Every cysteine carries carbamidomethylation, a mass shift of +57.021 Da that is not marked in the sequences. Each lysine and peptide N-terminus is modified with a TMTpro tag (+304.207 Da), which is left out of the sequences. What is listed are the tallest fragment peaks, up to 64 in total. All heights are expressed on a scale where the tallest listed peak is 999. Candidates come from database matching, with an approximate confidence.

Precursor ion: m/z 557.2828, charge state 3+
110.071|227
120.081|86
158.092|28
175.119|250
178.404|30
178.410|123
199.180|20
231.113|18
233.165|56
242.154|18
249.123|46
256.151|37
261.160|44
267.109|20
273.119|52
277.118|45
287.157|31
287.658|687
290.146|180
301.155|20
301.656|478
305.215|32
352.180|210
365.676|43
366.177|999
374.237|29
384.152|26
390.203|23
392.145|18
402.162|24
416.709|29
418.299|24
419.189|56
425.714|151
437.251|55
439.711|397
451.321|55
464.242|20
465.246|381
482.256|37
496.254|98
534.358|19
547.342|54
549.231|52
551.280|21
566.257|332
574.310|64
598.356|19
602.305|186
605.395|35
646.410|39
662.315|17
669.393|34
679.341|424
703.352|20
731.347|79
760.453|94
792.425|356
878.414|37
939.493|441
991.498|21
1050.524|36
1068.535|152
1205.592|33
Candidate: CHEFLIFEDR
Confidence in the match: high
Error: +0.7 ppm; Share of listed intensity explained: 76%; Backbone bonds with an ion: 9 of 9; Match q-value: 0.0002; Taxon: Homo sapiens; Precursor neutral mass: 1668.827 Da; Residues the ladder does not order: none
Peak assignments:
110.071  H immonium
120.081  F immonium
158.092  y1-NH3
175.119  y1
233.165  int FL-CO
249.123  int EF-CO
261.160  int FL
267.109  int HE
273.119  y2-NH3
277.118  int EF
290.146  y2
301.656  b2++
305.215  cleaved tag
366.177  b3++
390.203  int EFL
392.145  int FED
402.162  y3-NH3
419.189  y3
437.251  a1
439.711  b4++
465.246  b1
496.254  b5++
549.231  y4-NH3
551.280  precursor-H2O+++
566.257  y4
574.310  a2
602.305  b2
662.315  y5-NH3
679.341  y5
703.352  a3
731.347  b3
792.425  y6
878.414  b4
939.493  y7
991.498  b5
1050.524  y8-H2O
1068.535  y8
1205.592  y9

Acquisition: This sample is of Homo sapiens origin. Conditions of this sample: strain: HCT116; material: cell lysate; extract: soluble fraction after 48-58 °C heat gradient; multiplexed treatments: water control, O-acetyl-ADP-ribose, ADP-ribose, nicotinamide, NAD, AMP (1 mM each). Proteins were cut into peptides with trypsin. How were the spectra acquired? On Orbitrap Fusion Lumos, using HCD.